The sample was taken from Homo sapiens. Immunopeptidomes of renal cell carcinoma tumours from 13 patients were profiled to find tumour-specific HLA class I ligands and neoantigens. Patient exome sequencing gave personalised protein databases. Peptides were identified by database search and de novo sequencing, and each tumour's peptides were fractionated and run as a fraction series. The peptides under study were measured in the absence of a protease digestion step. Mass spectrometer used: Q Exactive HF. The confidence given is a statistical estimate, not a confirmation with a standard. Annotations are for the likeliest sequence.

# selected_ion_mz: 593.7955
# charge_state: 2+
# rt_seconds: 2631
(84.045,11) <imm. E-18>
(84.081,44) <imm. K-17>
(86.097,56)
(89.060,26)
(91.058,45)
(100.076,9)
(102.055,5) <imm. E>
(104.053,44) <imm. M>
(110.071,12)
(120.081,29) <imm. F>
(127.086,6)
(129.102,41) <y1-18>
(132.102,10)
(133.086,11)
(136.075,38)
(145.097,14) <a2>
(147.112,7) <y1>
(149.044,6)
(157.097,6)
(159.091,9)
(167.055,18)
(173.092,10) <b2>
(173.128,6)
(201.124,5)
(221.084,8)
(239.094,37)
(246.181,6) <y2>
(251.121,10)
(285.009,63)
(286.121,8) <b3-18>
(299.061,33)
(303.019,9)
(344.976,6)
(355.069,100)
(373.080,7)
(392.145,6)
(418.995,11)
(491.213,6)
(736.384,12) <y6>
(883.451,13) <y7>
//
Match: ATMFFDEVVK
Chance of being right: 99%
Chemical formula: C55H83N11O16S; Calculated mass: 1185.5740 Da; Mass error: +2.1 ppm; Intensity explained: 30%; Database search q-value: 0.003; Source protein: Coenzyme Q-binding protein COQ10 homolog A, mitochondrial (COQ10A, Q96MF6); Protein positions: 206-215; Protein's organism: Homo sapiens; Residues the ladder does not order: A1-T2, F5-V8